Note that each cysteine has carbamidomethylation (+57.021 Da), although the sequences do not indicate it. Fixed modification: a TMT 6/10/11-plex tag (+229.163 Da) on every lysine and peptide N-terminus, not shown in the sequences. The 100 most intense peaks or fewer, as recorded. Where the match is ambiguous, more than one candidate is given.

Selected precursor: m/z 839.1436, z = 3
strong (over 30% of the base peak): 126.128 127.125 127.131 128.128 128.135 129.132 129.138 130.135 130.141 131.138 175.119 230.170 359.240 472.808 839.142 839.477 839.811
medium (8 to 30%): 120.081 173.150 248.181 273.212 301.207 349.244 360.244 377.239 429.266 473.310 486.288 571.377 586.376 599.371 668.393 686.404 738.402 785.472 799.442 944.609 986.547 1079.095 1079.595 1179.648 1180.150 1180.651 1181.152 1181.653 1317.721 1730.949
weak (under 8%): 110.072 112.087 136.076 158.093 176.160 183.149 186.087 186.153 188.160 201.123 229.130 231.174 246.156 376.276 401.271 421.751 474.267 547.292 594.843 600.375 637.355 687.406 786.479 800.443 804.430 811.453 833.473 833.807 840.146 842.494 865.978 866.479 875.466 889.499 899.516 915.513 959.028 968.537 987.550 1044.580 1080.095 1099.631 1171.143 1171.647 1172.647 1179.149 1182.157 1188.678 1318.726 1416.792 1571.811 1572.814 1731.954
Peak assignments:
| m/z | ion |
|---|---|
| 112.087 | imm R-17 |
| 126.128 | tag reporter |
| 127.125 | tag reporter |
| 127.131 | tag reporter |
| 128.128 | tag reporter |
| 128.135 | tag reporter |
| 129.132 | tag reporter |
| 129.138 | tag reporter |
| 130.135 | tag reporter |
| 130.141 | tag reporter |
| 131.138 | tag reporter |
| 158.093 | y1-17 |
| 175.119 | y1 |
| 186.087 | int. QG |
| 201.123 | int. LS |
| 229.130 | y2-17 |
| 230.170 | intact tag |
| 231.174 | intact tag M+1 |
| 246.156 | y2 |
| 273.212 | a1 |
| 301.207 | b1 |
| 359.240 | y3 |
| 360.244 | y3 M+1 |
| 401.271 | a2 |
| 429.266 | b2 |
| 472.808 | y6^2 |
| 473.310 | y6^2 M+1 |
| 474.267 | y4 |
| 486.288 | b3 |
| 571.377 | a4 |
| 586.376 | int. DKL |
| 594.843 | y8^2 |
| 599.371 | b4 |
| 600.375 | b4 M+1 |
| 668.393 | b5-18 |
| 686.404 | b5 |
| 687.406 | b5 M+1 |
| 785.472 | b6 |
| 786.479 | b6 M+1 |
| 833.473 | p-17^3 |
| 833.807 | p-17^3 M+1 |
| 839.142 | p^3 |
| 839.477 | p^3 M+1 |
| 839.811 | p^3 M+2 |
| 840.146 | p^3 M+3 |
| 842.494 | b7 |
| 865.978 | y14^2 |
| 866.479 | y14^2 M+1 |
| 899.516 | b8 |
| 915.513 | y15^2 |
| 944.609 | y6 |
| 959.028 | y16^2 |
| 968.537 | b9-18 |
| 986.547 | b9 |
| 987.550 | b9 M+1 |
| 1079.095 | b17^2 |
| 1079.595 | b17^2 M+1 |
| 1080.095 | b17^2 M+2 |
| 1099.631 | b10 |
| 1188.678 | y8 |
| 1317.721 | y9 |
| 1318.726 | y9 M+1 |
| 1416.792 | y10 |
| 1571.811 | b14 |
| 1572.814 | b14 M+1 |
| 1730.949 | y14 |
| 1731.954 | y14 M+1 |
Peptide call: AQGLSVGGSLVEEDKLDLAR
Reliability: 99%
Runners-up: none
Precursor error: +1.2 ppm
Bonds covered: 17 of 19

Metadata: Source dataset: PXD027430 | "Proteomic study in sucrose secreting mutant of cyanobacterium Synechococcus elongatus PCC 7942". The sample was prepared from Synechococcus elongatus PCC 7942 = FACHB-805. Sample details: strain: PCC 7942. The digestion used trypsin. Acquisition instrument: Q Exactive HF.